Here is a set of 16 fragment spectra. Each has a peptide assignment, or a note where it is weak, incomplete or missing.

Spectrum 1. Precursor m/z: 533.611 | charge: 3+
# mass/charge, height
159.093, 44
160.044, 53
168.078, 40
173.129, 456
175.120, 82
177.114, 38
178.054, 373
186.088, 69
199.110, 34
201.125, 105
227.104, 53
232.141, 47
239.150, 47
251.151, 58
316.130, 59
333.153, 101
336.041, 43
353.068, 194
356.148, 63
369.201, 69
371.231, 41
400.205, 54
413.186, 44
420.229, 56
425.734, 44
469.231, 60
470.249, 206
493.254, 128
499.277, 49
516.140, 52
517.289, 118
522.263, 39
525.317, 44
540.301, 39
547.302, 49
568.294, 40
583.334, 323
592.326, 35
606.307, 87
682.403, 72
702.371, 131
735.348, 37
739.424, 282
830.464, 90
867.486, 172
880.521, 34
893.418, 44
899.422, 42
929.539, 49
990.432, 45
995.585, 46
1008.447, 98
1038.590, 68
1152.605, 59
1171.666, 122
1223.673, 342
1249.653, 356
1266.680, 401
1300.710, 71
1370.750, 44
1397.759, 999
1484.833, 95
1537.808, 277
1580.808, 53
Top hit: QGFPMK(carb)QGVLTHGR (prob. 0.90)
PTMs: carbamylation on K6 | Molecular formula: C69H111N23O19S
Fragment annotation:
1266.680  y11
1249.653  y11-NH3
583.334  y5
739.424  y7
470.249  y4
867.486  y8
175.120  y1
682.403  y6
186.088  b2
369.201  y3
1038.590  y9
1152.605  y10-NH3
316.130  b3-NH3
400.205  int(PMK(carb))
232.141  y2
413.186  b4-NH3
425.734  y8-NH3^2
899.422  b8-H2O
371.231  int(GVLT)
168.078  b2-H2O

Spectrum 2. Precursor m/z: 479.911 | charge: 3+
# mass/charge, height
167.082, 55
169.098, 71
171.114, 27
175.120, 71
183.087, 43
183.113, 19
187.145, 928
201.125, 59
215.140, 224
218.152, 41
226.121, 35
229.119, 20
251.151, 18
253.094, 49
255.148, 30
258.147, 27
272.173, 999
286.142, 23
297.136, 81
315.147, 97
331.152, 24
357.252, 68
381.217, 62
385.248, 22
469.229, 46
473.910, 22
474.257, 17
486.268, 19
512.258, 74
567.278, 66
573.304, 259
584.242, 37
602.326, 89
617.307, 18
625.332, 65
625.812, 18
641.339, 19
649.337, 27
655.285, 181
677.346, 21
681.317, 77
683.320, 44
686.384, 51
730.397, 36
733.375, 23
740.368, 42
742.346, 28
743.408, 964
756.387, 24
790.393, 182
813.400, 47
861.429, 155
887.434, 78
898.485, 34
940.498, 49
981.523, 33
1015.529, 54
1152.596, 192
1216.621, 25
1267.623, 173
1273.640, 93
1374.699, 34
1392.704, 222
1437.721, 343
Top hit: (cam)-LDHKFDLMYAK (prob. 0.30)
Fragment annotation:
1437.721  prec
1152.596  y9
1267.623  y10
887.434  y7
512.258  y4
381.217  y3
201.125  y2-NH3
1015.529  y8
813.400  b6
740.368  y6
218.152  y2
258.147  a2
171.114  b1
286.142  b2
473.910  prec-H2O^3
625.812  y10-NH3^2

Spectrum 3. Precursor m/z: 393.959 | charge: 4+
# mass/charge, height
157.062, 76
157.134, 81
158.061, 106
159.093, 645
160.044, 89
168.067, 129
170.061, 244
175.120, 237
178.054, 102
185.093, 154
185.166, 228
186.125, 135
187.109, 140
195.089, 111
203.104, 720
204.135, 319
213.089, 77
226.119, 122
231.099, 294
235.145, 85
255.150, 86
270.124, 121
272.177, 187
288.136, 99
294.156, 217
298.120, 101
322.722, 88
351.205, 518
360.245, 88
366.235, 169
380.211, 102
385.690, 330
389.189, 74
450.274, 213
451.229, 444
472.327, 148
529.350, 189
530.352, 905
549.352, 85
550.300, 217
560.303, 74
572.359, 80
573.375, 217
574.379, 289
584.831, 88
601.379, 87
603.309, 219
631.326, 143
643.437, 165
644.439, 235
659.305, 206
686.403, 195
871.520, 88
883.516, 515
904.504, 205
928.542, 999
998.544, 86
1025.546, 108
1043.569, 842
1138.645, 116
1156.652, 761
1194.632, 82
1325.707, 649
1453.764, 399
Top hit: TEWLDGK(cam)HVVFGK (prob. 0.65); else TEWLD(cam)GKHVVFGK (prob. 0.05)
The peaks do not settle the modification site.
Fragment annotation under the best match:
928.542  y8
1043.569  y9
1156.652  y10
203.104  a2
1325.707  y11-NH3
159.093  imm. W
351.205  y3
1453.764  y12-H2O
204.135  y2
231.099  b2
603.309  b10-NH3^2
450.274  y4
686.403  y6
187.109  y2-NH3
186.125  y2-H2O
1138.645  y10-H2O
871.520  y7
213.089  b2-H2O

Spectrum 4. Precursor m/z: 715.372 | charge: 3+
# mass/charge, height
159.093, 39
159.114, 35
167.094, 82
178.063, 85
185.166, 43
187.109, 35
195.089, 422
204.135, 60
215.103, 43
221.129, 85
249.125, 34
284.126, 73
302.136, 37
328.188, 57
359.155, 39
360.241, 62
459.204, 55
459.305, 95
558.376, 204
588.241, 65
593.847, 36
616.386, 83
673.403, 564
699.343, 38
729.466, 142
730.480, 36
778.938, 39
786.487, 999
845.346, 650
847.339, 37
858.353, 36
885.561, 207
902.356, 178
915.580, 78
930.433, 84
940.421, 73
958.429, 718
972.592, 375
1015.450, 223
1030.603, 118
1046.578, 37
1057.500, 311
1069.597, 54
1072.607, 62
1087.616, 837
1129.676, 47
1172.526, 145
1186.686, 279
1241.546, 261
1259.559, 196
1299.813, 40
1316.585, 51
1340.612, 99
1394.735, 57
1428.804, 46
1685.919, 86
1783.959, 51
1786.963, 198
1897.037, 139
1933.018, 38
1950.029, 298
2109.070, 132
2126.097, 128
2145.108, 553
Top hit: no confident match

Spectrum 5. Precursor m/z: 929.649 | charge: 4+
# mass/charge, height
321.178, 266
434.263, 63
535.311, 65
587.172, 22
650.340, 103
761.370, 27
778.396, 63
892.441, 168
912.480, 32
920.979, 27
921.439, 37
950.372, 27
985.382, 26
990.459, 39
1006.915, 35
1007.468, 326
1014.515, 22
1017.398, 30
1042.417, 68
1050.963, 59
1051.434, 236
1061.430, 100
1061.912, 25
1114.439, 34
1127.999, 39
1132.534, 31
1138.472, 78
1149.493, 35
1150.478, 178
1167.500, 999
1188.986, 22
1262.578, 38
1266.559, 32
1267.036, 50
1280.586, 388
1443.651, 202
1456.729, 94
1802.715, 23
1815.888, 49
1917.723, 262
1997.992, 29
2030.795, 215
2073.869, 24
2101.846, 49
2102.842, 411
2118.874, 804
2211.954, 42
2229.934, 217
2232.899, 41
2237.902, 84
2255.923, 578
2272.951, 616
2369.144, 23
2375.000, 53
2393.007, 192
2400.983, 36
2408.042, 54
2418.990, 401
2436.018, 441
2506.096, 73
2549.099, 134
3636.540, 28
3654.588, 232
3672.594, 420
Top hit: not identified

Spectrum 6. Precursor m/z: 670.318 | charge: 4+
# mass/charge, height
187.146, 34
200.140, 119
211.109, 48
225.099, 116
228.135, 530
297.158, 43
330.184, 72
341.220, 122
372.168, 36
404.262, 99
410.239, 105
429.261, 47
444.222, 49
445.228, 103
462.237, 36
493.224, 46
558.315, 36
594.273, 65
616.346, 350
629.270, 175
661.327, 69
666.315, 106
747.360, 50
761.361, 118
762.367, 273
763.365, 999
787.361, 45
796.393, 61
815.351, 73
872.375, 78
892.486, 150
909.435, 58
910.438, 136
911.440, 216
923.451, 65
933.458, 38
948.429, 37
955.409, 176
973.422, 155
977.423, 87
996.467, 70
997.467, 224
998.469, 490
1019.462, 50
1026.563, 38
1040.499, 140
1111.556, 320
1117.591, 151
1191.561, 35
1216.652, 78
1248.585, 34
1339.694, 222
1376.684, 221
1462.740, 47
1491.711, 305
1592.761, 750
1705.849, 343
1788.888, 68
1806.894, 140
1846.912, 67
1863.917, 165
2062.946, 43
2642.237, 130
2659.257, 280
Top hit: SHFEQWGTLTDC(cam)VVMRDPN(deam)TKR (prob. 0.90)
PTMs: carbamidomethylation on C12 and deamidation on N19 | Molecular formula: C114H176N34O37S2
Fragment annotation:
1592.761  y13
616.346  y5
1705.849  y14
1491.711  y12
1376.684  y11
955.409  b8-H2O
629.270  b5
1863.917  y16
973.422  b8
1117.591  y9
1806.894  y15
225.099  b2
404.262  y3
872.375  b7
1216.652  y10
815.351  b6
330.184  int(VVM)
1788.888  y15-H2O
923.451  y16-H2O^2
787.361  a6
372.168  b3

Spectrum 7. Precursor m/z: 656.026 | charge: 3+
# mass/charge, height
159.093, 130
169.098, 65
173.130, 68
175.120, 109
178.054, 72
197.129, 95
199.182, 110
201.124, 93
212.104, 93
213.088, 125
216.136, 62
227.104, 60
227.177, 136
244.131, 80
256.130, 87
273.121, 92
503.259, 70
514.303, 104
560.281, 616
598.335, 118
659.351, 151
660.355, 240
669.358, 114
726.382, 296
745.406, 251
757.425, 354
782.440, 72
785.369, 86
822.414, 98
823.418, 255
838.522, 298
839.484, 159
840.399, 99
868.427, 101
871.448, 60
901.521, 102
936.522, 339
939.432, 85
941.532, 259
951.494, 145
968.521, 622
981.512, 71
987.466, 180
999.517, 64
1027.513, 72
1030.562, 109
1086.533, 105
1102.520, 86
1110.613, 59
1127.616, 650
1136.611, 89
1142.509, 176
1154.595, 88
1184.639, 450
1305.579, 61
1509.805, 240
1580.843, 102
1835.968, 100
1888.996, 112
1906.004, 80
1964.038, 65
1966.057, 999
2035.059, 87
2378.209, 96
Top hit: SKGLAPD(cam)LPEDLYHLIK (prob. 0.20); else (cam)-SKGLAPDLPEDLYHLIK (prob. 0.10); else SK(cam)GLAPDLPEDLYHLIK (prob. 0.05)
The peaks do not settle the modification site.
Fragment annotation under the best match:
1127.616  y9
936.522  b9
726.382  b7
1509.805  y12
1030.562  y8
1580.843  y13
901.521  y7
256.130  b3-NH3
216.136  b2

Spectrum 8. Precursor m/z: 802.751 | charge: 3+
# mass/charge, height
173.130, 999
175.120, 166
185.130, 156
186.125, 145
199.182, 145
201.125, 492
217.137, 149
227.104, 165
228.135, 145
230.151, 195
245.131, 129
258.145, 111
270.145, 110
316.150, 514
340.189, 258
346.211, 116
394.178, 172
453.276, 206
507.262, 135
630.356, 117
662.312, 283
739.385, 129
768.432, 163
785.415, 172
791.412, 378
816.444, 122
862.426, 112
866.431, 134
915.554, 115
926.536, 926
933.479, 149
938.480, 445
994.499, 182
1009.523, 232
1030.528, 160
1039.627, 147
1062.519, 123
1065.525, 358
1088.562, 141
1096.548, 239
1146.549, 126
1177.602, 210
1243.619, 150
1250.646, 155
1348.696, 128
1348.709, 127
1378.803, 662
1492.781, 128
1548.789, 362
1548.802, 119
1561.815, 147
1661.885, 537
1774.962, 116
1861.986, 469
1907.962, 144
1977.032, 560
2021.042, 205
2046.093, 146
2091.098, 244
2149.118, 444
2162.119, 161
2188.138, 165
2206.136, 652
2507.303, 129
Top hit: SLDLDSIIAEVK(cam)AQYEDIAQK (prob. 0.35)
Fragment annotation:
173.130  a2
2206.136  y19
316.150  b3
201.125  b2
1065.525  y9
2091.098  y18
230.151  y4^2
994.499  y8
2188.138  y19-H2O
1250.646  y10
866.431  y7
346.211  y3
258.145  y2-NH3

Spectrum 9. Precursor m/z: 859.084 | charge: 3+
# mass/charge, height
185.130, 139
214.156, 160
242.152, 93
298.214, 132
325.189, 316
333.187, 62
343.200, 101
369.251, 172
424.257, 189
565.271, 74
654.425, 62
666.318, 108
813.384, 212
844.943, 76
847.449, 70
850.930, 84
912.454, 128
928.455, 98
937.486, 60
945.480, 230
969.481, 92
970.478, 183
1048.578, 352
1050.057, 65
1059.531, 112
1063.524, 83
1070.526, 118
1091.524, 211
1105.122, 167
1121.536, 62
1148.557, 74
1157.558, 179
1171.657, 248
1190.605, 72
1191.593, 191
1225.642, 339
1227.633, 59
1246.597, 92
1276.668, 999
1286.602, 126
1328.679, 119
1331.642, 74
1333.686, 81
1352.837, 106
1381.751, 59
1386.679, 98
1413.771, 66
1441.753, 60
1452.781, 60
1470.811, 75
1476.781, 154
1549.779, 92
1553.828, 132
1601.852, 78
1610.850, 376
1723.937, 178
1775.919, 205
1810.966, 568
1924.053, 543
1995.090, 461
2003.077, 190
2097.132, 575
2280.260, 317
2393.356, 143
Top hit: IKWGDAGAEYVVESTGVFTTM(cam)EK (prob. 0.25); else IKWGDAGAEYVVESTGVFTTME(cam)K (prob. 0.10)
The peaks do not settle the modification site.
Fragment annotation under the best match:
813.384  y6
1091.524  b10
1157.558  y10
912.454  y7
1286.602  y11
1070.526  y9
666.318  y5
928.455  b9
969.481  y8
1063.524  a10
565.271  y4
1190.605  b11

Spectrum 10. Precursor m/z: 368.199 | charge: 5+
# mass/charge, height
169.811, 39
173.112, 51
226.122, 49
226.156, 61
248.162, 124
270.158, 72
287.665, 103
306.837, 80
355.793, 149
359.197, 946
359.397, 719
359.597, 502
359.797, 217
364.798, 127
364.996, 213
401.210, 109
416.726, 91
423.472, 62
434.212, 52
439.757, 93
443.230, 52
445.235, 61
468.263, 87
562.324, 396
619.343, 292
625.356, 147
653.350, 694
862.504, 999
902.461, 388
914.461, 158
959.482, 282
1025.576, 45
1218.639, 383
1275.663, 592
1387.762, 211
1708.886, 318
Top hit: RRPENPKPQDGK(cam)ETK (prob. 0.20); else RRPENPK(cam)PQDGKETK (prob. 0.15)
The peaks do not settle the modification site.
Fragment annotation under the best match:
359.197  y3-H2O
653.350  b5
1275.663  b11
562.324  y4
1218.639  b10
619.343  y5
959.482  y8
364.996  prec-NH3^5 isotope
625.356  a5
364.798  prec-NH3^5
248.162  y2
439.757  b7^2
270.158  b4^2
226.156  int(PK)
226.122  int(PQ)

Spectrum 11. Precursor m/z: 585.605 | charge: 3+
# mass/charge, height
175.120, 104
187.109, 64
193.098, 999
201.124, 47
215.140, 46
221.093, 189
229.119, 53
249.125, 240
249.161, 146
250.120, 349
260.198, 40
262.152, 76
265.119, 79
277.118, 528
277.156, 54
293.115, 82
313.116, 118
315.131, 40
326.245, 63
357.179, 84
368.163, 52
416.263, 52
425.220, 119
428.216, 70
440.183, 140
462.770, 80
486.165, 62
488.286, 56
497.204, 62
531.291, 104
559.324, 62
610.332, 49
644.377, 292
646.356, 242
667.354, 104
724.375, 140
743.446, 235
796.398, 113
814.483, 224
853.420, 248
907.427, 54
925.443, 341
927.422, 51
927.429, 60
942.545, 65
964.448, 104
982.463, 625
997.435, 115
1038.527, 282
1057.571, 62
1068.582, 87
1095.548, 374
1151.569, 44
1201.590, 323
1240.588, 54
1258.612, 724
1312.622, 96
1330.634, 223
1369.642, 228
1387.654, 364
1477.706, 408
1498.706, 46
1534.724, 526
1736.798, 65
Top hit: GYFEYIEENK(cam)YSR (prob. 0.75)
Fragment annotation:
193.098  a2
1258.612  y9
982.463  y7
277.118  int(FE)
1534.724  y11
1095.548  y8
1387.654  y10
853.420  y6
249.125  int(FE-CO)
1369.642  y10-H2O
221.093  b2
249.161  int(YI-CO)
440.183  int(YFE)
724.375  y5
425.220  y3
964.448  y7-H2O
175.120  y1
293.115  int(EY)
265.119  int(EY-CO)
262.152  y2
497.204  b4
277.156  int(YI)
368.163  b3
610.332  y4

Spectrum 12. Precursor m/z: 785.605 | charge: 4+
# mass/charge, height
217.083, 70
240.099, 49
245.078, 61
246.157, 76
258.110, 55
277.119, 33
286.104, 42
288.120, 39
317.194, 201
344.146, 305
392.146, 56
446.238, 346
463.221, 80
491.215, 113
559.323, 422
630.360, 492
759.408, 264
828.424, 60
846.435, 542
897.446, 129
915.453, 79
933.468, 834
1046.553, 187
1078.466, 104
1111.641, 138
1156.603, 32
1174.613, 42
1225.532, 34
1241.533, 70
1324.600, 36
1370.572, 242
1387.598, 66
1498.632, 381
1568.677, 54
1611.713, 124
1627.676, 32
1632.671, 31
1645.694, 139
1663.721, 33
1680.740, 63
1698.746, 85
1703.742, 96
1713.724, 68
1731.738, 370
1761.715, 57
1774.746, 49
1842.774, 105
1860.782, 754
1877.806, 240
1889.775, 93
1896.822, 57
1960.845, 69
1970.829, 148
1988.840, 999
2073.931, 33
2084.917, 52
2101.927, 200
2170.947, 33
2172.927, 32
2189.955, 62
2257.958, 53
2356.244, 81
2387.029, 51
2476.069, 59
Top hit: VDEFPLC(cam)GH(cam)MVSDEYEQLSSEALEAAR (prob. 0.40); else VDEFPLC(cam)GHM(cam)VSDEYEQLSSEALEAAR (prob. 0.15); else VDEFPLC(cam)GHMVSDEYE(cam)QLSSEALEAAR (prob. 0.05); else VDEFPLC(cam)GHMVSDE(cam)YEQLSSEALEAAR (prob. 0.05)
The peaks do not settle the modification site.
Fragment annotation under the best match:
933.468  y9
846.435  y8
630.360  y6
559.323  y5
446.238  y4
344.146  b3
759.408  y7
317.194  y3
1046.553  y10
491.215  b4
463.221  a4
915.453  y9-H2O
246.157  y2
217.083  int(SE)
245.078  int(DE)
828.424  y8-H2O
392.146  int(DEF)
258.110  int(EQ)
240.099  int(EQ-H2O)
1174.613  y11
288.120  int(SEA)
277.119  int(EF)
1156.603  y11-H2O

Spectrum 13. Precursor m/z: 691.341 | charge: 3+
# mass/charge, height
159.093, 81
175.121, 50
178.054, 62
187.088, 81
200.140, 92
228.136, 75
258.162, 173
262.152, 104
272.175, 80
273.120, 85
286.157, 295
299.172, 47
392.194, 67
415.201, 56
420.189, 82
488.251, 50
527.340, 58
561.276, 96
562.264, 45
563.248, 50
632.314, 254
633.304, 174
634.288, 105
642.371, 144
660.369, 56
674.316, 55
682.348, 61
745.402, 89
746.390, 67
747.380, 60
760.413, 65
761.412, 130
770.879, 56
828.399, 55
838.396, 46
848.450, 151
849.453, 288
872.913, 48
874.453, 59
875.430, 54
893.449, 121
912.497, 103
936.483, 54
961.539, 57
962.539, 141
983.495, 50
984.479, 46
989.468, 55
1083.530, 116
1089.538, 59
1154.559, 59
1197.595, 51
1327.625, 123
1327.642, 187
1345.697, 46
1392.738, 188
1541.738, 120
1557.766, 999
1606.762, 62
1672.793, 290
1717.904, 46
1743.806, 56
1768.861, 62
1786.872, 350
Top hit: KVWLDPN(deam)ETNEIANANSR (prob. 0.80); else KVWLDPNETN(deam)EIANANSR (prob. 0.05)
The peaks do not settle the modification site.
Fragment annotation under the best match:
632.314  y6
642.371  b5
1327.625  b11
262.152  y2
561.276  y5
745.402  y7
159.093  imm. W
747.380  b13-H2O^2
1089.538  y10
874.453  y8
527.340  b4
175.121  y1
983.495  b8

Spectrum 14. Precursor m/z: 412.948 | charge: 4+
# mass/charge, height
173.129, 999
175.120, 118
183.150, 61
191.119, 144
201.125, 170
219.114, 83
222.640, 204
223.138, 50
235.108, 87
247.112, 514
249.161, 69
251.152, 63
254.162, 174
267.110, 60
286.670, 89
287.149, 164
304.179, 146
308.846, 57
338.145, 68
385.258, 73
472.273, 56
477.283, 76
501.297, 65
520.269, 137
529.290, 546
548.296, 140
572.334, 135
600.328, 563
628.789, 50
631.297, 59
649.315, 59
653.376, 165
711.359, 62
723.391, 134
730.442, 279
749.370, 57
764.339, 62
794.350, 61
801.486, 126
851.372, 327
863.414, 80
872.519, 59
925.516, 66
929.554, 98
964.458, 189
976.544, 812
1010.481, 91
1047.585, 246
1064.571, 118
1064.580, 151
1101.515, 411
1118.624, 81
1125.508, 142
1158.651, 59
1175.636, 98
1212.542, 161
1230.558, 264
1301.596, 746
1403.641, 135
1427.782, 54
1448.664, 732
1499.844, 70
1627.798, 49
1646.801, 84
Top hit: TVFAEHISDEC(cam)K(cam)R (prob. 0.75)
Fragment annotation:
173.129  a2
1301.596  y10
1448.664  y11
1101.515  y8
851.372  y6
1230.558  y9
964.458  y7
201.125  b2
1212.542  y9-H2O
520.269  y3
175.120  y1
338.145  int(AEH)
764.339  y5
631.297  y4-H2O
649.315  y4

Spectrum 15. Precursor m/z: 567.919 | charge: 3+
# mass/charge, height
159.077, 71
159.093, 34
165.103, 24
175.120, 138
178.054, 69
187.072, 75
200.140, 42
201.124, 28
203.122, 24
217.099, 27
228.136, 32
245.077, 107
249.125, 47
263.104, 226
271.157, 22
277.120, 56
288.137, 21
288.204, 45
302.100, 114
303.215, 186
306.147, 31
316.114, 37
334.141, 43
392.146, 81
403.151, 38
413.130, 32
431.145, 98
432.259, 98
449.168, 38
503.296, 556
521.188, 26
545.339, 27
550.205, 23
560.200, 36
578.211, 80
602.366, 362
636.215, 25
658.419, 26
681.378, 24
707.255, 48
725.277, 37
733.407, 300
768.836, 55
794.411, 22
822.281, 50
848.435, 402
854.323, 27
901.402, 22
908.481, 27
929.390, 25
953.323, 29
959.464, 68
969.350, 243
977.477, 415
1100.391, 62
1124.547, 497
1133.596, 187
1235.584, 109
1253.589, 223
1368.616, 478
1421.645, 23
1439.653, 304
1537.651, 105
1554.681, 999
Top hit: FN(deam)ADEFEDMVAEKR (prob. 0.95)
PTMs: deamidation on N2 | Molecular formula: C73H108N18O27S
Fragment annotation:
1554.681  y13
503.296  y4
1124.547  y9
1368.616  y11
977.477  y8
848.435  y7
602.366  y5
1439.653  y12
733.407  y6
969.350  b8
263.104  b2
1253.589  y10
303.215  y2
175.120  y1
302.100  int(N(deam)AD)
1235.584  y10-H2O
245.077  int(DE)
1537.651  y13-NH3
431.145  int(N(deam)ADE)
432.259  y3
392.146  int(DEF)
578.211  b5
187.072  int(N(deam)A)
159.077  int(N(deam)A-CO)
959.464  y8-H2O
1100.391  b9
277.120  int(EF)
768.836  y13-H2O^2
249.125  int(EF-CO)
334.141  b3
449.168  b4
316.114  int(ADE)
725.277  b6
560.200  b5-H2O
306.147  a3
854.323  b7
521.188  int(DEFE)
1421.645  y12-H2O

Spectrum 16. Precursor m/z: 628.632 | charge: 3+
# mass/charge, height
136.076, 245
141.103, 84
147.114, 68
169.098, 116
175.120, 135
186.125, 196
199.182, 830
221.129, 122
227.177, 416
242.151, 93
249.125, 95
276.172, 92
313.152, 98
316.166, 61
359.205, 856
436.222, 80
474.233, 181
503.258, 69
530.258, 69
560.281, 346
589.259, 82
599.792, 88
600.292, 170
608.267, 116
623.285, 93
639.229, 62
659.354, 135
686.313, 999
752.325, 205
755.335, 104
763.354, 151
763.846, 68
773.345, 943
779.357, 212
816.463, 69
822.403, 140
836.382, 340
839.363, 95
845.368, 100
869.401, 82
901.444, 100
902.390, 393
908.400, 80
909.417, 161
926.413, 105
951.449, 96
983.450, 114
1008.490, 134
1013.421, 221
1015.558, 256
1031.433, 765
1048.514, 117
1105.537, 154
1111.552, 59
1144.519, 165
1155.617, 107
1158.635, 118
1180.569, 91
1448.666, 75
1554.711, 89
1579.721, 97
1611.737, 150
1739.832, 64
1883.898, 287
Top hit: not identified

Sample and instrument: Species: Homo sapiens. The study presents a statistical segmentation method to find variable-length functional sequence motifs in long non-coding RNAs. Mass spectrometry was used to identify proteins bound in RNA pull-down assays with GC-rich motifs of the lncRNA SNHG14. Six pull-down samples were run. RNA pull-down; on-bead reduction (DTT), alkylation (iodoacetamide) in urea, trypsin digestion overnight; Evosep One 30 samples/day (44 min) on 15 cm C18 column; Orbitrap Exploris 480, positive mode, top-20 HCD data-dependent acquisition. Enzymatic digestion was performed using trypsin. Spectra were acquired on Orbitrap Exploris 480. Fragment peaks have been charge-reduced to 1+ wherever their charge could be determined.